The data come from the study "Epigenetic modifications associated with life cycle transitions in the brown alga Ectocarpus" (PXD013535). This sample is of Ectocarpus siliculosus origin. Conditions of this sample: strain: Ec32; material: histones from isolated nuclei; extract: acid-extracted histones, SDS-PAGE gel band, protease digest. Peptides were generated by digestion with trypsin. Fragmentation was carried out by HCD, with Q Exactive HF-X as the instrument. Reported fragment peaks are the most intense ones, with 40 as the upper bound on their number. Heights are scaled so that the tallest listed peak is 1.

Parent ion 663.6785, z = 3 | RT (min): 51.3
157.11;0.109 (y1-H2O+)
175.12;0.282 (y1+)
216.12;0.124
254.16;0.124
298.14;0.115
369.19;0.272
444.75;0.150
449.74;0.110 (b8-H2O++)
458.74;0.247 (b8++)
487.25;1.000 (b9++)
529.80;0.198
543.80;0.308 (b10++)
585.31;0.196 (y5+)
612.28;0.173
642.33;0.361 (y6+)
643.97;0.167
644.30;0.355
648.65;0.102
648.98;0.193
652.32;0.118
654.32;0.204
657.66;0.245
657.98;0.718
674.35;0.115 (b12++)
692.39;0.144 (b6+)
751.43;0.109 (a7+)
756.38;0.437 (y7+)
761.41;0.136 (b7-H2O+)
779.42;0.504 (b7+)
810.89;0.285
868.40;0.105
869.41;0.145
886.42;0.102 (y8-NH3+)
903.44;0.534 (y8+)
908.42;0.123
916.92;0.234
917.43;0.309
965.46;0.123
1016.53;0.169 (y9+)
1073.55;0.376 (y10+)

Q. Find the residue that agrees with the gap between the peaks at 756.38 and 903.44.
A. The gap equals 147.06 and corresponds to phenylalanine (F), which has a residue mass of 147.07.

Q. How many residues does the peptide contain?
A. The peptide has 18 residues.

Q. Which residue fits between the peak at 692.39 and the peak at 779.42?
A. The residue matching the gap of 87.03 is serine (S), residue mass 87.03.

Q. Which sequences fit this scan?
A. RVFAFASHGLFNGPANQR (secure)

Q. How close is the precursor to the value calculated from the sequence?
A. That is an error of +0.4 ppm, since the calculated m/z is 663.6782.

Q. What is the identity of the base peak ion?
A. The ion b9++ gives the peak at m/z 487.25; it corresponds to the first 9 residues (RVFAFASHG), charge 2+.